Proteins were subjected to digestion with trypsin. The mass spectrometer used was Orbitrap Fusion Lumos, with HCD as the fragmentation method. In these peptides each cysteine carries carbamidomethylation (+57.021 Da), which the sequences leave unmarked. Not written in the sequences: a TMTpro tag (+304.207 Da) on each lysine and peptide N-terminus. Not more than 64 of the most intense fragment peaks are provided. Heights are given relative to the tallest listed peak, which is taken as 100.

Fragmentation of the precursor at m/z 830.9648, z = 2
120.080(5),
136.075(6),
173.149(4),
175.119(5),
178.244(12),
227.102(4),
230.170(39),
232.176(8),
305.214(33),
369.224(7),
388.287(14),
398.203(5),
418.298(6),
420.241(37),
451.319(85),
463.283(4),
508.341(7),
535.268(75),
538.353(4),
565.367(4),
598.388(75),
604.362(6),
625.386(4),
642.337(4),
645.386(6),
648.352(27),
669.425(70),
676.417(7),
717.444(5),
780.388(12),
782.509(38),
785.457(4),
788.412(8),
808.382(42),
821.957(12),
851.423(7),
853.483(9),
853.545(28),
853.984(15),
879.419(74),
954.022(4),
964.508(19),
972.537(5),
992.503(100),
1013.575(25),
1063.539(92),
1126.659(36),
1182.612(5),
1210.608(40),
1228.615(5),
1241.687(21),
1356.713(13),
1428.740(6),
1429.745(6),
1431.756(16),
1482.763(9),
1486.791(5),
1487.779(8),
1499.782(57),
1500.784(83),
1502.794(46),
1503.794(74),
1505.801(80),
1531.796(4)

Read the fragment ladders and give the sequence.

The 2+ precursor ion, m/z 830.9648, has neutral mass 1659.915 Da.

Start at 19.018 (water plus a proton) and follow the y series from the C-terminus:
y1 451.319: +432.301 = K(+304.21)
y2 598.388: +147.069 = F
y3 669.425: +71.037 = A
y4 782.509: +113.084 = L/I
y5 853.545: +71.036 = A
y6 1013.575: +160.030 = C(+57.02)
y7 1126.659: +113.084 = L/I
y8 1241.687: +115.028 = D
Gap between the last y ion and the whole peptide (MH+): 419.24 = D with the terminal +304.21

b ladder, read from the N-terminal end, beginning with a proton (1.007):
b1 420.241: +419.234 = D with the terminal +304.21
b2 535.268: +115.027 = D
b3 648.352: +113.084 = L/I
b4 808.382: +160.030 = C(+57.02)
b5 879.419: +71.037 = A
b6 992.503: +113.084 = L/I
b7 1063.539: +71.036 = A
b8 1210.608: +147.069 = F
The whole peptide (MH+ - H2O) lies 432.30 above the last b ion, matching K(+304.21)

The peptide in the match is DDLCALAFK, at 1659.915 Da by calculation. These steps cannot tell L from I.

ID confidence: near certain
Annotation: [(120.080, "imm. F"), (305.214, "tag ion"), (420.241, "b1"), (451.319, "y1"), (535.268, "b2"), (598.388, "y2"), (648.352, "b3"), (669.425, "y3"), (780.388, "a4"), (782.509, "y4"), (808.382, "b4"), (821.957, "precursor-H2O 2+"), (851.423, "a5"), (853.545, "y5"), (879.419, "b5"), (964.508, "a6"), (992.503, "b6"), (1013.575, "y6"), (1063.539, "b7"), (1126.659, "y7"), (1182.612, "a8"), (1210.608, "b8"), (1241.687, "y8")]